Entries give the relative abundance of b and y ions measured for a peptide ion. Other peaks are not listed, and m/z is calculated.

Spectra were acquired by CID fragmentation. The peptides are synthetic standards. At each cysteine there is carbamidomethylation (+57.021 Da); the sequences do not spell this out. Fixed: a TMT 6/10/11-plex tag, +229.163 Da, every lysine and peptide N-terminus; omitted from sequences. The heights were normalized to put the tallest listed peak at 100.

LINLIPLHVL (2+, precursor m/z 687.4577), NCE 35
(231.170;1) [y2]
(343.254;5) [b1]
(368.229;11) [y3]
(456.338;2) [b2]
(481.313;1) [y4]
(570.381;7) [b3]
(572.376;100) [b8++]
(578.366;46) [y5]
(621.910;94) [b9++]
(796.549;94) [b5]
(893.602;2) [b6]
(918.577;1) [y8]
(1006.686;31) [b7]
(1031.661;1) [y9]
(1143.745;2) [b8]

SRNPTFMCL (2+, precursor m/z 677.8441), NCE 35
(292.133;21) [y2]
(317.202;2) [b1]
(393.227;4) [b5++]
(423.173;9) [y3]
(466.761;19) [b6++]
(473.303;6) [b2]
(519.747;4) [y8++]
(532.281;32) [b7++]
(570.241;11) [y4]
(587.346;19) [b3]
(612.297;100) [b8++]
(768.342;21) [y6]
(785.447;4) [b5]
(882.385;2) [y7]
(932.515;17) [b6]
(1038.486;2) [y8]
(1063.556;26) [b7]

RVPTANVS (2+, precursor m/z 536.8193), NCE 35
(205.118;3) [y2]
(319.161;3) [y3]
(342.224;6) [b4++]
(377.742;5) [b5++]
(386.271;18) [b1]
(434.764;100) [b6++]
(484.298;95) [b7++]
(485.340;63) [b2]
(582.393;1) [b3]
(588.299;6) [y6]
(683.440;2) [b4]
(687.367;3) [y7]
(754.477;6) [b5]
(868.520;29) [b6]
(967.589;1) [b7]

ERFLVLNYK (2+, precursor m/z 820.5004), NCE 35
(359.213;7) [b1]
(376.276;26) [y1]
(494.313;2) [b6++]
(515.314;12) [b2]
(539.339;27) [y2]
(551.335;6) [b7++]
(632.866;13) [b8++]
(641.398;100) [y8++]
(653.382;32) [y3]
(662.382;6) [b3]
(766.466;38) [y4]
(775.466;10) [b4]
(865.534;19) [y5]
(874.535;18) [b5]
(978.619;15) [y6]
(987.619;17) [b6]
(1101.662;22) [b7]
(1125.687;34) [y7]
(1264.725;18) [b8]
(1281.788;8) [y8]

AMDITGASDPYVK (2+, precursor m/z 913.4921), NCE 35
(301.207;2) [b1]
(376.276;14) [y1]
(432.248;3) [b2]
(475.344;6) [y2]
(547.275;25) [b3]
(660.359;9) [b4]
(735.460;100) [y4]
(761.406;6) [b5]
(818.428;5) [b6]
(850.487;5) [y5]
(889.465;7) [b7]
(937.519;4) [y6]
(976.497;4) [b8]
(1008.556;2) [y7]
(1065.578;5) [y8]
(1091.524;79) [b9]
(1166.625;7) [y9]
(1279.710;11) [y10]
(1351.640;2) [b11]
(1394.736;2) [y11]
(1450.708;6) [b12]
(1525.777;1) [y12]

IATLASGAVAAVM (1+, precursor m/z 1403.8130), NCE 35
(414.291;2) [b2]
(515.339;7) [b3]
(628.423;13) [b4]
(699.460;22) [b5]
(786.492;18) [b6]
(843.514;20) [b7]
(914.551;68) [b8]
(1013.619;91) [b9]
(1084.656;80) [b10]
(1155.693;100) [b11]
(1254.762;97) [b12]

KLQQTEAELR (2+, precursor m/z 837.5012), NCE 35
(288.203;41) [y2]
(417.246;4) [y3]
(423.719;1) [y7++]
(488.283;33) [y4]
(529.342;5) [b5++]
(587.428;36) [b1]
(593.863;28) [b6++]
(617.325;5) [y5]
(629.382;31) [b7++]
(693.903;100) [b8++]
(700.512;20) [b2]
(718.373;7) [y6]
(750.445;48) [b9++]
(846.432;5) [y7]
(956.629;17) [b4]
(974.490;18) [y8]
(1057.677;7) [b5]
(1087.574;43) [y9]
(1186.720;57) [b6]
(1257.757;13) [b7]
(1386.799;81) [b8]
(1499.883;29) [b9]

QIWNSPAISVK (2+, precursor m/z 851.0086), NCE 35
(358.229;86) [b1]
(376.276;66) [y1]
(471.313;74) [b2]
(475.344;26) [y2]
(562.376;100) [y3]
(657.392;50) [b3]
(675.460;23) [y4]
(746.497;11) [y5]
(771.435;81) [b4]
(843.550;94) [y6]
(858.467;40) [b5]

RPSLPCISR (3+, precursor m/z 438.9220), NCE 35
(131.579;2) [y2++]
(175.119;21) [y1]
(193.639;8) [b1++]
(242.166;4) [b2++]
(262.151;6) [y2]
(268.136;5) [y4++]
(285.682;13) [b3++]
(316.663;84) [y5++]
(342.224;23) [b4++]
(373.205;3) [y6++]
(375.235;19) [y3]
(386.271;8) [b1]
(390.750;7) [b5++]
(416.721;3) [y7++]
(465.247;5) [y8++]
(470.765;63) [b6++]
(483.324;2) [b2]
(527.307;57) [b7++]
(535.266;41) [y4]
(570.823;62) [b8++]
(632.318;100) [y5]
(683.440;6) [b4]
(745.403;6) [y6]
(929.487;7) [y8]
(940.524;3) [b6]

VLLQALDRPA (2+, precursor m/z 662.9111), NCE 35
(329.239;19) [b1]
(343.209;25) [y3]
(442.323;22) [b2]
(458.236;3) [y4]
(555.407;35) [b3]
(569.861;100) [b8++]
(571.320;8) [y5]
(618.387;7) [b9++]
(642.357;10) [y6]
(683.465;16) [b4]
(754.502;20) [b5]
(770.416;10) [y7]
(867.586;10) [b6]
(883.500;22) [y8]
(982.613;51) [b7]
(996.584;35) [y9]
(1138.715;1) [b8]